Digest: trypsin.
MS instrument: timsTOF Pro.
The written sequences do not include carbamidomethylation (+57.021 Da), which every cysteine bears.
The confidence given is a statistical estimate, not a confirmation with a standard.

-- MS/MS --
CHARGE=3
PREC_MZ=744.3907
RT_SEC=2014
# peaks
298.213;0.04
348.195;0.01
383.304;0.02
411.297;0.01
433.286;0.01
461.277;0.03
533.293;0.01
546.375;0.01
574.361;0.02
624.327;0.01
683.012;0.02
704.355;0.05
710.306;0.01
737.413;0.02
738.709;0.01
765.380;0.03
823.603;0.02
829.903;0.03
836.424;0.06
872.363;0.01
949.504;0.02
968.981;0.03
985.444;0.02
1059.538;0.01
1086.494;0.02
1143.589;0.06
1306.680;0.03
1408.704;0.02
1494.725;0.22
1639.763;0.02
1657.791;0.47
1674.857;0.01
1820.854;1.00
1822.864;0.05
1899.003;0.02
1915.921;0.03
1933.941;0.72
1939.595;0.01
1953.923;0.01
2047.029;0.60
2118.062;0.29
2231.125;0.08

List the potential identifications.
IAIIYYSTYGHIATMAESVK, probability 0.99

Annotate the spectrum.
1820.854 is y(16); 1933.941 is y(17); 2047.029 is y(18); 1657.791 is y(15); 2118.062 is y(19); 1494.725 is y(14); 836.424 is y(8); 1143.589 is y(11); 704.355 is y(13)++; 298.213 is b(3); 461.277 is AIIY internal; 1915.921 is y(17)-H2O; 765.380 is y(7); 383.304 is a(4); 683.012 is y(18)+++; 574.361 is b(5); 949.504 is y(9); 738.709 is precursor-NH3+++; 411.297 is b(4); 1059.538 is y(19)++; 533.293 is y(5)